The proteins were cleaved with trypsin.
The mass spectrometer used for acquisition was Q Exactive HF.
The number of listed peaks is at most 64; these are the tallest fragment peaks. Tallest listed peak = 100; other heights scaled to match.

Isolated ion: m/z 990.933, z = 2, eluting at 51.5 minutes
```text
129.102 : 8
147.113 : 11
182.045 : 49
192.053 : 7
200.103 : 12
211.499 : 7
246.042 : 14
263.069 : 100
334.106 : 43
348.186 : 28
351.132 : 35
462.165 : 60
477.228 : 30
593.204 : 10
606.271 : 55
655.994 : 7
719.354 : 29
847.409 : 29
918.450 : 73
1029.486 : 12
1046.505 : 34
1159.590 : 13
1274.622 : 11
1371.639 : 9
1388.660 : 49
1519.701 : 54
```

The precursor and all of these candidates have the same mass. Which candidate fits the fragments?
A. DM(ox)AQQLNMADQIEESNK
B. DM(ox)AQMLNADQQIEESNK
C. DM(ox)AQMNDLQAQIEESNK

C fits best. Totals of matched b and y ions: 10 for A, 12 for B and 16 for C.

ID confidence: 0.99
Fragment ions:
mz,ion
129.10,y1-H2O
147.11,y1
200.10,internal AQ
263.07,b2
334.11,b3
348.19,y3
462.17,b4
477.23,y4
593.20,b5
606.27,y5
719.35,y6
847.41,y7
918.45,y8
1029.49,y9-NH3
1046.51,y9
1159.59,y10
1274.62,y11
1371.64,y12-NH3
1388.66,y12
1519.70,y13